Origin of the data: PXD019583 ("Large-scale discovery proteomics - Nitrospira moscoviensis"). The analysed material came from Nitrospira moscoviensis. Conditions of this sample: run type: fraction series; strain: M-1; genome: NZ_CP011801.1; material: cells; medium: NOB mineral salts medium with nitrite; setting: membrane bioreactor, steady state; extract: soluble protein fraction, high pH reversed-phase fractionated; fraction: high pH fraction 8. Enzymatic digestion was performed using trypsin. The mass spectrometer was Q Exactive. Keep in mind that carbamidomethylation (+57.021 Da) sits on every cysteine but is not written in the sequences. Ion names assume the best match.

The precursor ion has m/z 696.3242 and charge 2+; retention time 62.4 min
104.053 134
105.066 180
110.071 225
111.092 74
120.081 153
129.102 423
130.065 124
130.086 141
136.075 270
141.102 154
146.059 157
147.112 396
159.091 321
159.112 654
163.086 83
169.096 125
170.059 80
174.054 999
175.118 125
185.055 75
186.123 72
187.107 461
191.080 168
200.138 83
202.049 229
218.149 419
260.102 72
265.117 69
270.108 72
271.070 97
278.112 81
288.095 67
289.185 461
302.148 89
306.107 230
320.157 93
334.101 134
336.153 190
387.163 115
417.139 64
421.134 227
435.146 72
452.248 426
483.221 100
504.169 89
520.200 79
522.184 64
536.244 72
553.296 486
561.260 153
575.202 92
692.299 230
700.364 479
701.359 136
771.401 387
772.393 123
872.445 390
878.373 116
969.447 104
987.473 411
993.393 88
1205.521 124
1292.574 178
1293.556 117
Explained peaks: 147.112 y(1) | 218.149 y(2) | 289.185 y(3) | 452.248 y(4) | 553.296 y(5) | 700.364 y(6) | 771.401 y(7) | 872.445 y(8) | 987.473 y(9) | 1292.574 y(11) | 187.107 b(2) | 520.200 b(4) | 129.102 y(1)-H2O | 130.086 y(1)-NH3 | 200.138 y(2)-H2O | 169.096 b(2)-H2O | 387.163 b(3)-H2O | 159.112 a(2) | 265.117 int. TY | 278.112 int. SW[Dioxidation]-CO | 288.095 int. SW[Dioxidation]-H2O | 302.148 int. TAF-H2O | 306.107 int. SW[Dioxidation] | 320.157 int. TAF | 334.101 int. W[Dioxidation]D | 336.153 int. TYA | 417.139 int. W[Dioxidation]DT-H2O | 421.134 int. SW[Dioxidation]D | 435.146 int. W[Dioxidation]DT | 483.221 int. AFTY | 522.184 int. SW[Dioxidation]DT | 120.081 immonium F | 136.075 immonium Y | 159.091 immonium W
Match: VSW[Dioxidation]DTAFTYAAK
Probability: 0.90
Could also be: none
Mods: dioxidation on W3
Molecular formula: C64H90N14O21
Monoisotopic mass: 1390.6405 Da
Matched intensity: 65%
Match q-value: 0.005
Neutral mass: 1390.634 Da